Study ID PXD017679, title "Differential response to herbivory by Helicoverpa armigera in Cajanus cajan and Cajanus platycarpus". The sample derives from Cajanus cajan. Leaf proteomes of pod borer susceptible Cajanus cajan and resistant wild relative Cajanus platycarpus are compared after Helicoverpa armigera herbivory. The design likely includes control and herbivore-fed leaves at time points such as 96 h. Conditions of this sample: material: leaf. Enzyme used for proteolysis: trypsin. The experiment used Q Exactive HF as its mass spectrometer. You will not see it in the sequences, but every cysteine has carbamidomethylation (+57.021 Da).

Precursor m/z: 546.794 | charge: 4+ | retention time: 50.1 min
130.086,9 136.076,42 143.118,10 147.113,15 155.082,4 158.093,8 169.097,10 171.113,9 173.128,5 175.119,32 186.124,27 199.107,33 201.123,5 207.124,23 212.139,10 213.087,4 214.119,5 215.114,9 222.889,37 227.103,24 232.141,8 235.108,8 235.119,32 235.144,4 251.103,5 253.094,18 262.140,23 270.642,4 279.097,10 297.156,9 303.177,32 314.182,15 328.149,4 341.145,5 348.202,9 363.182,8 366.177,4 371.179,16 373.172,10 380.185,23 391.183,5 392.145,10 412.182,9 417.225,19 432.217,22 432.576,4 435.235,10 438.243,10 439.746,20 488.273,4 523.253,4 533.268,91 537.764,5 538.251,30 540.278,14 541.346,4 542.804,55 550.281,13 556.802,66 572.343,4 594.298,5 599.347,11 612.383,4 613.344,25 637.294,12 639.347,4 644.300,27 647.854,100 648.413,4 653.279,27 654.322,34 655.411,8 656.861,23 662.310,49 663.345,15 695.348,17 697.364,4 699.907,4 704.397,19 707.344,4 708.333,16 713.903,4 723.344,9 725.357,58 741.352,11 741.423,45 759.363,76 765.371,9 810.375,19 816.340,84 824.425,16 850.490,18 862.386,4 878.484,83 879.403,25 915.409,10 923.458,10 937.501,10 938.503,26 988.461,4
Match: RIVTAAEHPHLSIPETEAGR (confident)
Molecular formula: C94H154N30O30
Bonds covered: 15 of 19
From protein: Mitochondrial Rho GTPase (KK1_007015, A0A151U4Y6)
Order not fixed by the main ion series: R1-A5
What each peak is: 158.093 y1-NH3 | 173.128 int VT-CO | 175.119 y1 | 199.107 int PE-CO | 201.123 int VT | 207.124 int HP-CO | 215.114 y2-NH3 | 227.103 int PE | 232.141 y2 | 235.119 int HP | 303.177 y3 | 328.149 int PET | 348.202 int PHL | 371.179 y7-H2O++ | 373.172 int TAAE | 380.185 y7++ | 432.217 y4 | 435.235 int PHLS | 438.243 b12+++ | 439.746 b8++ | 488.273 b9++ | 533.268 y5 | 541.346 b5 | 556.802 b10++ | 612.383 b6 | 613.344 b11++ | 644.300 y6-H2O | 647.854 b12-H2O++ | 656.861 b12++ | 662.310 y6 | 704.397 b13-H2O++ | 741.352 y7-H2O | 741.423 b7 | 759.363 y7 | 850.490 a8 | 878.484 b8